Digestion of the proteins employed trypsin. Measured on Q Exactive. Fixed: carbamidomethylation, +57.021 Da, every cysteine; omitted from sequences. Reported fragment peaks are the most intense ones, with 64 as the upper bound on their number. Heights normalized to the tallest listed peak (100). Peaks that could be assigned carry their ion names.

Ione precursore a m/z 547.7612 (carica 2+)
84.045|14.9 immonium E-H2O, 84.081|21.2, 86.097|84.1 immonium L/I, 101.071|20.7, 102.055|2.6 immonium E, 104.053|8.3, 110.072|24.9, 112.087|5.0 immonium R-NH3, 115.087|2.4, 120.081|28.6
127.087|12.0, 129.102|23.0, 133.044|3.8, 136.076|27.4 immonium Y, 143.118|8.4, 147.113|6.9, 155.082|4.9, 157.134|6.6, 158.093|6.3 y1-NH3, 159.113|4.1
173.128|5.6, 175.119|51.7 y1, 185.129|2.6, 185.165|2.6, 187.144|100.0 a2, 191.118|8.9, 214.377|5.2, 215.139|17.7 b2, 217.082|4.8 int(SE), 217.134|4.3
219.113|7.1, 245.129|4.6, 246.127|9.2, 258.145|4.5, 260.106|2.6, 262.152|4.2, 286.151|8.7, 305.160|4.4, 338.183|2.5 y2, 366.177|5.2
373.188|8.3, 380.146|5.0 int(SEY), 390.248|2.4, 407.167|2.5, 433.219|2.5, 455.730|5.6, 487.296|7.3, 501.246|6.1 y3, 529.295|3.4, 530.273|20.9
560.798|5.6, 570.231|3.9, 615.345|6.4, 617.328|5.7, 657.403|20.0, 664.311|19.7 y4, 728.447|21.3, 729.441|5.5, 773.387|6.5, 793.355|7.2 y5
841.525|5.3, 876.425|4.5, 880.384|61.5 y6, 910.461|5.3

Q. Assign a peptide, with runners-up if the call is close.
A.
- TLSEYYYR, very strong